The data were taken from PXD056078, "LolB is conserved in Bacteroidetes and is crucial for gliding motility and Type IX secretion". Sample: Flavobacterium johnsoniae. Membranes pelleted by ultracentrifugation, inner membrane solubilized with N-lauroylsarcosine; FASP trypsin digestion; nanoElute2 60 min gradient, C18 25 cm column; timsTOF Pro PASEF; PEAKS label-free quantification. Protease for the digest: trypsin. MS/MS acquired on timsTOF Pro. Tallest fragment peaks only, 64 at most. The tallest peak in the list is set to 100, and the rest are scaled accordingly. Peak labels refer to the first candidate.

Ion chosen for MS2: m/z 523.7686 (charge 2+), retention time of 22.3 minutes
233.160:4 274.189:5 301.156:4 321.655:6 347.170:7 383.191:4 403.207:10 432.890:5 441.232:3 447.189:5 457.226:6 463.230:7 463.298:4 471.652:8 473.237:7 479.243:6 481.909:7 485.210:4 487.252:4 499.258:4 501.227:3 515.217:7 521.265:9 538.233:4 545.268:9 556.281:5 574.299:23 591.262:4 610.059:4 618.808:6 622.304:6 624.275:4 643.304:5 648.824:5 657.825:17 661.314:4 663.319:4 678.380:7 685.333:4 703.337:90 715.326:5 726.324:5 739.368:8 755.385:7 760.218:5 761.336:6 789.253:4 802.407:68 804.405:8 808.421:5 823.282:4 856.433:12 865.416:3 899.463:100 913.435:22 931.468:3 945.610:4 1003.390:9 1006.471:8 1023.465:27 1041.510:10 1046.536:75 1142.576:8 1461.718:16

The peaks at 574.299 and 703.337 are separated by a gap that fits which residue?
Gap 129.038: glutamate (E), residue mass 129.043.

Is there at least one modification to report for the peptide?
No reportable modification.

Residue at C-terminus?
R, arginine.

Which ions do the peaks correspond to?
y2 +VR (274.189), y5 +GNE (574.299), y6 +E (703.337), y7 +V (802.407), y8 +P (899.463), b4 (473.237), y4-H2O (499.258), y5-H2O (556.281), y6-H2O (685.333), y8-H2O 2+ (441.232), precursor (1046.536), internal-PVEG (383.191)

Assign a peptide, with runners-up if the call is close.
{"FPVEGNEVR": "99%"}

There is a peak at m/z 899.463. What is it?
mz=899.463; ion=y8; description=the last 8 residues (PVEGNEVR), charge 1+

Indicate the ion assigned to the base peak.
m/z 899.463 is y8: the last 8 residues (PVEGNEVR), charge 1+.

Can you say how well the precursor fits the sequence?
Error +3.2 ppm vs. calculated m/z 523.7669.